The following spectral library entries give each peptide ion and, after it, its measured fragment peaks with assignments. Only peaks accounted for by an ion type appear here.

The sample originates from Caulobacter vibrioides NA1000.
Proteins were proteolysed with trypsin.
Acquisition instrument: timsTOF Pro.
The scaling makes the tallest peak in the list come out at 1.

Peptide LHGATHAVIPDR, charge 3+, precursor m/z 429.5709
223.154 | 0.085 <a2>; 239.115 | 0.104 <int(TH)>; 251.150 | 0.140 <b2>; 266.126 | 0.075 <int(HGA)>
300.155 | 0.041 <b6-H2O 2+>; 308.171 | 0.042 <b3>; 310.148 | 0.062 <int(ATH)>; 367.175 | 0.180 <int(HGAT)>
369.183 | 0.065 <y3-H2O>; 370.173 | 0.269 <y3-NH3>; 379.208 | 0.101 <b4>; 387.198 | 0.601 <y3>
394.215 | 0.071 <b8 2+>; 409.219 | 0.037 <int(THAV)>; 421.257 | 0.082 <int(HAVI)>; 462.245 | 0.082 <b5-H2O>
480.256 | 0.118 <b5>; 482.267 | 0.075 <y4-H2O>; 483.260 | 0.048 <y4-NH3>; 500.283 | 0.658 <y4>
510.274 | 0.082 <y10-NH3 2+>; 599.310 | 0.070 <b6-H2O>; 599.351 | 1.000 <y5>; 617.312 | 0.300 <b6>
670.388 | 0.881 <y6>; 759.421 | 0.042 <a8>; 787.424 | 0.078 <b8>; 807.453 | 0.151 <y7>
908.491 | 0.035 <y8>; 979.528 | 0.044 <y9>; 1036.555 | 0.376 <y10>; 1173.617 | 0.291 <y11>
P(correct): 0.99

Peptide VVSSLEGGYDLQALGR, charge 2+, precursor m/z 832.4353
232.142 | 0.201 <y2>; 345.224 | 0.423 <y3>; 355.199 | 0.215 <b4-H2O>; 387.223 | 0.306 <int(VSSL)>
416.260 | 0.586 <y4>; 468.284 | 0.139 <b5-H2O>; 486.293 | 0.601 <b5>; 516.265 | 0.138 <y10-H2O 2+>
544.320 | 0.227 <y5>; 657.406 | 0.270 <y6>; 772.429 | 0.408 <y7>; 823.932 | 0.324 <prec-NH3 2+>
935.482 | 0.340 <y8>; 992.518 | 0.421 <y9>; 1007.461 | 0.214 <b10>; 1049.536 | 1.000 <y10>
1178.582 | 0.934 <y11>; 1291.658 | 0.273 <y12>; 1465.722 | 0.466 <y14>
P(correct): 0.99